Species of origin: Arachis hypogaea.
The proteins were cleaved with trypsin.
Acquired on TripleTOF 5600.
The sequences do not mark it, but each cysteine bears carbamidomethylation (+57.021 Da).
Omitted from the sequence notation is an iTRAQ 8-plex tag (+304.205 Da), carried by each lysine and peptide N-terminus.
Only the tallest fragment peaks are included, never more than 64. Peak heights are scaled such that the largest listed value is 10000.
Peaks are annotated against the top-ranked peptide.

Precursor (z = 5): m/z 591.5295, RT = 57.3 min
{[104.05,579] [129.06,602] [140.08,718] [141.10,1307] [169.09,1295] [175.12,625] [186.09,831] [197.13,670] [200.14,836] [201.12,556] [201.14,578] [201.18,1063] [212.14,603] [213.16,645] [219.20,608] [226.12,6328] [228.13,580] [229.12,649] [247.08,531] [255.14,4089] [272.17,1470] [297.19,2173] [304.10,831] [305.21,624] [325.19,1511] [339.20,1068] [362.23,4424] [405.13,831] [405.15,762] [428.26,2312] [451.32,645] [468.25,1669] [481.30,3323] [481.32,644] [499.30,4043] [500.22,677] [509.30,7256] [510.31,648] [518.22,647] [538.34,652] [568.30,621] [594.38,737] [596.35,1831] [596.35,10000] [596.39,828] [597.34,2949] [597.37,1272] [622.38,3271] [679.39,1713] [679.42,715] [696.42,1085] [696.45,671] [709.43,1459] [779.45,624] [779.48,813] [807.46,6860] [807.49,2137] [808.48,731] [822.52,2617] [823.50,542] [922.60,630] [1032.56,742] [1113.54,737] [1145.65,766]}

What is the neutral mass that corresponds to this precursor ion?
Applying (m/z − 1.00728) × 5 yields 2952.611 Da.

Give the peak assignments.
- 104.05: imm(M)
- 129.06: internal-GA
- 141.10: internal-PA-CO
- 169.09: internal-PA
- 175.12: y1
- 186.09: internal-GQ
- 197.13: internal-VP
- 213.16: internal-LV
- 226.12: internal-QP
- 228.13: internal-AGV
- 229.12: internal-DL
- 255.14: y2-NH3
- 272.17: y2
- 304.10: internal-GMD
- 305.21: cleaved tag
- 325.19: internal-PAGV
- 339.20: internal-PQL
- 362.23: b1
- 428.26: y4
- 468.25: internal-PQLE
- 481.30: a2
- 499.30: y5
- 509.30: b2
- 594.38: a3
- 596.35: y6
- 622.38: b3
- 709.43: y7
- 807.46: b5
- 822.52: y8
- 1032.56: b7
- 1145.65: b8

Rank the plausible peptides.
GFLGQPQLEGALTGMDLVIIPAGVPR - 99%

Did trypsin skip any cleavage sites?
None present.

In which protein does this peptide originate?
Malate dehydrogenase (Ahy_A03g011766, A0A445DRP9), residues 99 to 124; the same sequence is also encoded elsewhere (other genes: 1).

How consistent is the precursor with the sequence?
Calc. m/z 591.5355, error -10.2 ppm.

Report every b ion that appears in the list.
b1, b2, b3, b5, b7 and b8.